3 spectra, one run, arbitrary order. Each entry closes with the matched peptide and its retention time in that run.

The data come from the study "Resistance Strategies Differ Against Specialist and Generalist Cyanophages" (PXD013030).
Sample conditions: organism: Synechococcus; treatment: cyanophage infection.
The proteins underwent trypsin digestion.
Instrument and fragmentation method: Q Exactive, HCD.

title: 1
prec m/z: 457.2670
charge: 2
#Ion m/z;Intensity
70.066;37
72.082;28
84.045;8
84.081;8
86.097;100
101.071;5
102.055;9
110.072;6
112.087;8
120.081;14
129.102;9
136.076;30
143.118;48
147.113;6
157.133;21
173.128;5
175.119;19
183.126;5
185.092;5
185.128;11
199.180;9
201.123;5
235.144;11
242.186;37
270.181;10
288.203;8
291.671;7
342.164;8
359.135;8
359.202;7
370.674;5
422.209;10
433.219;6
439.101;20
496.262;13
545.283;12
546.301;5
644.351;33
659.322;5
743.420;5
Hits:
- (+57.02)-LVVWPSR, 0.85
Interpreted peaks: imm P at 70.066, imm V at 72.082, imm L/I at 86.097, imm R-NH3 at 112.087, a1+ at 143.118, y1+ at 175.119, int(PS) at 185.092, a2+ at 242.186, b2+ at 270.181, y3+ at 359.202, y4+ at 545.283, y5+ at 644.351, y6+ at 743.420
Eluted at 123.8 min

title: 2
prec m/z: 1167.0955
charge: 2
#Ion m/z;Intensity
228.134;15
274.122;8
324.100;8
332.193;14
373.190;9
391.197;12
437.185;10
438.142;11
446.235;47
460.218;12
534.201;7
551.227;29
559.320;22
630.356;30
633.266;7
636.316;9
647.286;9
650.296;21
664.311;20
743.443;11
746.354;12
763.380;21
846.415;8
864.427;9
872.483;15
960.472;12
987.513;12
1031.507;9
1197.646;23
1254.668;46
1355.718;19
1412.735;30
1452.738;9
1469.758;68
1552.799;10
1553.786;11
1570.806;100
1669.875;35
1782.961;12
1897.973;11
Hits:
- INYC(+57.02)LVTGGTGPLDELAINGQK, 0.99
Interpreted peaks: b2+ at 228.134, int(C(+57.02)L) at 274.122, int(YC(+57.02)) at 324.100, y3+ at 332.193, b3-H2O+ at 373.190, b3+ at 391.197, int(YC(+57.02)L) at 437.185, int(NYC(+57.02)) at 438.142, y4+ at 446.235, b4-NH3+ at 534.201, b4+ at 551.227, y5+ at 559.320, y6+ at 630.356, a5+ at 636.316, b5-NH3+ at 647.286, b5+ at 664.311, y7+ at 743.443, b6-NH3+ at 746.354, b6+ at 763.380, b7-H2O+ at 846.415, b7+ at 864.427, y8+ at 872.483, y9+ at 987.513, y11+ at 1197.646, y12+ at 1254.668, y13+ at 1355.718, y14+ at 1412.735, y15-NH3+ at 1452.738, y15+ at 1469.758, y16-H2O+ at 1552.799, y16-NH3+ at 1553.786, y16+ at 1570.806, y17+ at 1669.875, y18+ at 1782.961
Eluted at 191.6 min

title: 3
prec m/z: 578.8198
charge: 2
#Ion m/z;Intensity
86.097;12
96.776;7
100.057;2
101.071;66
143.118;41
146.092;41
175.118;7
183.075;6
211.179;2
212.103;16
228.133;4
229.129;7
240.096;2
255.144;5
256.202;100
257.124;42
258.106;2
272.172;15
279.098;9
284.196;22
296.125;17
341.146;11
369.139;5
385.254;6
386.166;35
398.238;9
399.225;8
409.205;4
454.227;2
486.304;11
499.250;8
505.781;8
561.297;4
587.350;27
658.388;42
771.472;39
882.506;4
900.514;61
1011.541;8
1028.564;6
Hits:
- (+57.02)-AQELATTLPR, 0.85
Interpreted peaks: imm L/I at 86.097, a1+ at 101.071, y1+ at 175.118, a2+ at 229.129, b2-NH3+ at 240.096, y2-NH3+ at 255.144, b2+ at 257.124, int(QE) at 258.106, y2+ at 272.172, b3-NH3+ at 369.139, y3+ at 385.254, b3+ at 386.166, y4+ at 486.304, b4+ at 499.250, y9-H2O++ at 505.781, y5+ at 587.350, y6+ at 658.388, y7+ at 771.472, y8-H2O+ at 882.506, y8+ at 900.514, y9-NH3+ at 1011.541, y9+ at 1028.564
Eluted at 98.0 min